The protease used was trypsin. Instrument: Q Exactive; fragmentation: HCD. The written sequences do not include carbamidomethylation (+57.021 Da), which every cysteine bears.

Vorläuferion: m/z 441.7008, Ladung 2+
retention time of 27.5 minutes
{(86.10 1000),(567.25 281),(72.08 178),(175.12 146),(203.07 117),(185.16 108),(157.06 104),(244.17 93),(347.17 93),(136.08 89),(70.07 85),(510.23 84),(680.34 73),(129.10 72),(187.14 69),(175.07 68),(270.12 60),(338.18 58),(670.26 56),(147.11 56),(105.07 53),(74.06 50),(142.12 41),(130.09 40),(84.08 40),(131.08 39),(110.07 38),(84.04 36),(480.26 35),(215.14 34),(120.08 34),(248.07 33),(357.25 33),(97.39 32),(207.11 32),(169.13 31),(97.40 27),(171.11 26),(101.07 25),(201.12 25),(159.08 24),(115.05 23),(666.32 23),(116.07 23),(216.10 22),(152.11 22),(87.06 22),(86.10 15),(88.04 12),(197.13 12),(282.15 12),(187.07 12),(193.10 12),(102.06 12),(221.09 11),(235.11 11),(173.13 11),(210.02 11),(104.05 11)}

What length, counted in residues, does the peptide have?
It contains 8 residues.

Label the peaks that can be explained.
86.10 -> immonium L/I, 88.04 -> immonium D, 136.08 -> immonium Y, 171.11 -> internal LG, 175.07 -> a2, 175.12 -> y1, 193.10 -> internal GY-CO, 203.07 -> b2, 221.09 -> internal GY, 347.17 -> y3, 510.23 -> y4, 567.25 -> y5, 680.34 -> y6

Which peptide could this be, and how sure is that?
* SDLGYGDR (confidence 99%)

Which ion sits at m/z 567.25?
m/z 567.25 is y5: the last 5 residues (GYGDR), charge 1+.

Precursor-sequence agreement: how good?
By calculation the m/z is 441.7012, which means an error of -1.0 ppm.

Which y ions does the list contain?
y1, y3, y4, y5 and y6.

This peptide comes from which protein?
peptidylprolyl isomerase (PLOB_00020486, A0ABN8NNU9), residues 108 to 115.